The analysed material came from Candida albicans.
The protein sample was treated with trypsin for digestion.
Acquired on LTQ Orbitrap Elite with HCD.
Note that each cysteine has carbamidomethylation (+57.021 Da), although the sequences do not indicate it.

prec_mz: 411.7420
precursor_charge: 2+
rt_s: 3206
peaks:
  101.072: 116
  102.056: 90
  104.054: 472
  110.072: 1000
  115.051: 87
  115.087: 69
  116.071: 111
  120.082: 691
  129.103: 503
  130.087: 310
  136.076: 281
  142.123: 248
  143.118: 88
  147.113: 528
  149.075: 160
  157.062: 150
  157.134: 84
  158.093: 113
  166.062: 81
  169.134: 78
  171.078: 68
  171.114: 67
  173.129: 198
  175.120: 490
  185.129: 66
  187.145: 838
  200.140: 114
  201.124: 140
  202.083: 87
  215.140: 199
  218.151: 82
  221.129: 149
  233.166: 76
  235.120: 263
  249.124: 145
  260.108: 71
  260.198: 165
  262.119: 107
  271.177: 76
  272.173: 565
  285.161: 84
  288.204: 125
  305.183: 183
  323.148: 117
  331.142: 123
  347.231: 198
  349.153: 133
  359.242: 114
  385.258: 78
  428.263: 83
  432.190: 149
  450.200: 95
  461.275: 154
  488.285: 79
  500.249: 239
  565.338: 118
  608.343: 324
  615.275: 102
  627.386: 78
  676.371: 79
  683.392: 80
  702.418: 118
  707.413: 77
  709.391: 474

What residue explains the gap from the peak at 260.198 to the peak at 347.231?
The observed gap, 87.033, agrees with the residue mass of serine (S), 87.032.

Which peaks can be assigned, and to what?
a(2)+ (187.15); imm. F (120.08); y(1)+ (147.11); y(1)-H2O+ (129.10); y(6)+ (709.39); y(5)+ (608.34); y(1)-NH3+ (130.09); b(2)+ (215.14); y(3)+ (347.23); y(2)+ (260.20); y(4)+ (461.28); int. FNS (349.15); int. FNS-H2O (331.14); int. TFNS (450.20); b(6)+ (676.37)

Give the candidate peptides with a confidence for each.
ITFNSIK [firm, 99%]